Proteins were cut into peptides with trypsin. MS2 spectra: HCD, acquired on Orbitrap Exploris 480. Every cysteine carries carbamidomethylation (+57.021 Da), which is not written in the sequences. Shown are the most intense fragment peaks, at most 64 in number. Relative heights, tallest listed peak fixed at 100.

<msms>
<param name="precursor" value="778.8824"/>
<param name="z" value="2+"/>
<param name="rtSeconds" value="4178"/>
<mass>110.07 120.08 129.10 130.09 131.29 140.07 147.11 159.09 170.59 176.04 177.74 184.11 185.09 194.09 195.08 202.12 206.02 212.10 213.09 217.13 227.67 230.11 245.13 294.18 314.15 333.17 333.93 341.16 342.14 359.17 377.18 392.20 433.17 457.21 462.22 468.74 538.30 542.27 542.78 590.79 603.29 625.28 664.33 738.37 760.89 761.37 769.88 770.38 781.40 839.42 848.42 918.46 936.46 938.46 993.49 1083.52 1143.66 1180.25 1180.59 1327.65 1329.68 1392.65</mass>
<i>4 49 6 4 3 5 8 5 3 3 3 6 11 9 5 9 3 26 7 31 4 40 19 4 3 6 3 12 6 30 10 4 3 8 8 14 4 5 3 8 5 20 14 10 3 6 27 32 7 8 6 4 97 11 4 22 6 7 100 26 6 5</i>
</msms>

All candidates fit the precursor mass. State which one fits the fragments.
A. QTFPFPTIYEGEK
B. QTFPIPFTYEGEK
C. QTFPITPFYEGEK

Candidate A.

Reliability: 0.99
Peak identities: 120.08 = imm. F, 129.10 = y1-H2O, 130.09 = y1-NH3, 147.11 = y1, 202.12 = a2, 212.10 = b2-H2O, 213.09 = b2-NH3, 217.13 = FP-CO internal, 230.11 = b2, 245.13 = FP internal, 333.17 = y3, 359.17 = b3-H2O, 377.18 = b3, 392.20 = FPF internal, 457.21 = b4-NH3, 462.22 = y4, 468.74 = y8++, 542.27 = y9++, 590.79 = y10++, 603.29 = b5-H2O, 625.28 = y5, 664.33 = y11++, 738.37 = y6, 769.88 = parent-H2O++, 770.38 = parent-NH3++, 839.42 = y7, 918.46 = y8-H2O, 936.46 = y8, 1083.52 = y9, 1180.59 = y10, 1327.65 = y11, 1392.65 = b12-H2O